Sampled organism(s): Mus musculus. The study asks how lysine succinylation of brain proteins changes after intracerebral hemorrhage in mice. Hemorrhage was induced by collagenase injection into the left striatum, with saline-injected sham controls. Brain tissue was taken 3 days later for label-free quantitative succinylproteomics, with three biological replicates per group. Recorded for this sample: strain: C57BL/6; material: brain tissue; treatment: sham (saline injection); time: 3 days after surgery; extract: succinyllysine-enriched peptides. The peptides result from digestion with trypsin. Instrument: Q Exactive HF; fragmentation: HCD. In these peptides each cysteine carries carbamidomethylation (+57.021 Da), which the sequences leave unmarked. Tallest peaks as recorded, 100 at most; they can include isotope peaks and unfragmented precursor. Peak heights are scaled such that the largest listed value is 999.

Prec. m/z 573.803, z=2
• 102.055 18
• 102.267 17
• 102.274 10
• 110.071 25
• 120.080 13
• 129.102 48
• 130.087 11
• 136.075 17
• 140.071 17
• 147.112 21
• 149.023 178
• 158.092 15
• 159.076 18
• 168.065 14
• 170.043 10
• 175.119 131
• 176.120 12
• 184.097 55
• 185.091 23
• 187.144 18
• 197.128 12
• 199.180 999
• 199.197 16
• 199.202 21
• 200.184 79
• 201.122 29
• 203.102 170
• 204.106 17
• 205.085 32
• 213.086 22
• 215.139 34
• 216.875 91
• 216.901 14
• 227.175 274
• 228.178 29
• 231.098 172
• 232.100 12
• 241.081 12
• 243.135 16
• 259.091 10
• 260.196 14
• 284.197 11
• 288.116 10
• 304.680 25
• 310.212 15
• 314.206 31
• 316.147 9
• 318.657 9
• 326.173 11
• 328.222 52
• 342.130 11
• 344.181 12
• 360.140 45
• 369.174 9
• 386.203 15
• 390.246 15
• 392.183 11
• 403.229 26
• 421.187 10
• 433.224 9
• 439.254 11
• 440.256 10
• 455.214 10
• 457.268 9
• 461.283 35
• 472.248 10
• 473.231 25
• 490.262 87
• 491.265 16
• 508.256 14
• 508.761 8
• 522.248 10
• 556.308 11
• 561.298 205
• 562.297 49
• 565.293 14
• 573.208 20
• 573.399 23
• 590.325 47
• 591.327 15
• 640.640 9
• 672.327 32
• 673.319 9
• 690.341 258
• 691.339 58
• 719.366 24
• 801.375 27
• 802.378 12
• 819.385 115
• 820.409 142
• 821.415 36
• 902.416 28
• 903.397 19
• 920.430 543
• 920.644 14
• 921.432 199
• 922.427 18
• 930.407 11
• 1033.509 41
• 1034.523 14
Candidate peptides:
  LITEEASK[Succinyl]R [almost certain]
Mods: succinylation on K8
Molecular formula: C48H83N13O19
Theoretical neutral mass: 1145.5928 Da
Cleavages seen: 8 of 8
Peak assignments:
- immonium E, 102.055
- y1-NH3, 158.092
- internal-AS, 159.076
- y1, 175.119
- y1 iso1, 176.120
- internal-IT-CO, 187.144
- internal-IT-H2O, 197.128
- a2, 199.180
- a2 iso1, 200.184
- internal-TE-CO, 203.102
- internal-TE-CO iso1, 204.106
- internal-TE-H2O, 213.086
- internal-IT, 215.139
- b2, 227.175
- b2 iso1, 228.178
- internal-TE, 231.098
- internal-TE iso1, 232.100
- internal-EE-H2O, 241.081
- internal-EE, 259.091
- internal-EAS, 288.116
- b3-H2O, 310.212
- internal-ITE-H2O, 326.173
- b3, 328.222
- internal-TEE-H2O, 342.130
- internal-ITE, 344.181
- internal-TEE, 360.140
- y2-NH3, 386.203
- y2, 403.229
- b4-H2O, 439.254
- b4, 457.268
- y3-H2O, 472.248
- y3-NH3, 473.231
- y3, 490.262
- y3 iso1, 491.265
- y8-H2O 2+, 508.256
- y8-H2O 2+ iso1, 508.761
- y4, 561.298
- y4 iso1, 562.297
- precursor-NH3 2+, 565.293
- y5-H2O, 672.327
- y5-NH3, 673.319
- y5, 690.341
- y5 iso1, 691.339
- y6-H2O, 801.375
- y6-H2O iso1, 802.378
- y6, 819.385
- y7-H2O, 902.416
- y7-NH3, 903.397
- y7, 920.430
- y7 iso1, 921.432
- y8, 1033.509